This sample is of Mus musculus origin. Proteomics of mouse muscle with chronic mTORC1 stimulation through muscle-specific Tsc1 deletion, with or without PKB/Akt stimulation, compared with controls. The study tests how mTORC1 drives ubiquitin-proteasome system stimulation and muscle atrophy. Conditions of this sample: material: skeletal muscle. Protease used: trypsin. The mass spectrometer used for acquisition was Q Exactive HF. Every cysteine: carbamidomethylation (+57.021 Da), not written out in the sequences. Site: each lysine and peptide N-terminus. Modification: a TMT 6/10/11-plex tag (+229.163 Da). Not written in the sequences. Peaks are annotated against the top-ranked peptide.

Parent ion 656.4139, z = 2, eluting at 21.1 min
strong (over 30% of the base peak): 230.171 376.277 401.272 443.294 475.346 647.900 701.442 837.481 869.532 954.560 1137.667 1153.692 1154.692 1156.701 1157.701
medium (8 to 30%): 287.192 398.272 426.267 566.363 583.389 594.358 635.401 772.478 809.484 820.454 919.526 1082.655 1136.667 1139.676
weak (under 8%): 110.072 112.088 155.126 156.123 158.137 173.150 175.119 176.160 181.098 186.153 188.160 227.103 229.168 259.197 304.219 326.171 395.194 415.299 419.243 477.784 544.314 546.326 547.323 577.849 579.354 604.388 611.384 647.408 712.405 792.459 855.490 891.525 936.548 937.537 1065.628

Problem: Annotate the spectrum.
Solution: immonium R-NH3 (112.088) | whole tag (230.171) | a1 (259.197) | b1 (287.192) | int PEV (326.171) | y1 (376.277) | int PAPE (395.194) | a2 (415.299) | b6++ (419.243) | b2-NH3 (426.267) | b2 (443.294) | y2 (475.346) | a4 (583.389) | b4-NH3 (594.358) | y3 (604.388) | b4 (611.384) | p-H2O++ (647.408) | p-NH3++ (647.900) | y4 (701.442) | y5 (772.478) | a6 (809.484) | b6-NH3 (820.454) | b6 (837.481) | y6 (869.532) | b7-NH3 (919.526) | b7 (936.548)

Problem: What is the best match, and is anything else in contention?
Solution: GRPAPEVK
Probability: 0.99
Not ruled out: none

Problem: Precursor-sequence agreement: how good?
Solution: m/z (calc) = 656.4111; error = +4.3 ppm.

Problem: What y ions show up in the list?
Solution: y1, y2, y3, y4, y5 and y6.